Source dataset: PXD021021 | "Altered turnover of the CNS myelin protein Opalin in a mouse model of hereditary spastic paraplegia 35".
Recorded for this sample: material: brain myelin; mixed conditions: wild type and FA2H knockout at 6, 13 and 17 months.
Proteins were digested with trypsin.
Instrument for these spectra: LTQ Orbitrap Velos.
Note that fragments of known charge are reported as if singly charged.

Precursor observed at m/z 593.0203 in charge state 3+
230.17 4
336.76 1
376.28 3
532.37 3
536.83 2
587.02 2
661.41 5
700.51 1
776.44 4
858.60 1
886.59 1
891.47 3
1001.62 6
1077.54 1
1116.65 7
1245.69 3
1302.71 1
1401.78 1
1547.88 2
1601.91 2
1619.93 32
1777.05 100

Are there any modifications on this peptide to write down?
Yes, record a TMT 6/10/11-plex tag on the N-terminus, a TMT 6/10/11-plex tag on K1 and a TMT 6/10/11-plex tag on K9.

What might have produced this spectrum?
[TMT6plex]-K[TMT6plex]LWDDEGVK[TMT6plex], high, 99%

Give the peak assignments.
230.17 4 whole tag
336.76 1 unknown
376.28 3 y1
532.37 3 y3
536.83 2 unknown
587.02 2 precursor-H2O 3+
661.41 5 y4
700.51 1 b2
776.44 4 y5
858.60 1 a3
886.59 1 b3
891.47 3 y6
1001.62 6 b4
1077.54 1 y7
1116.65 7 b5
1245.69 3 b6
1302.71 1 b7
1401.78 1 b8
1547.88 2 unknown
1601.91 2 unknown
1619.93 32 unknown
1777.05 100 precursor

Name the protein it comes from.
Guanine nucleotide-binding protein G(olf) subunit alpha (Gnal, Q8CGK7), residues 139 to 147.

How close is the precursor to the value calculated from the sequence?
The theoretical m/z is 593.0203, which gives an error of 0.0 ppm.

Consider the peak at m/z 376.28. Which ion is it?
m/z 376.28: y1, the last residue (K), charge 1+.

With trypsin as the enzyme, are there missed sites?
Missed cleavages: 1; C-terminal to K1.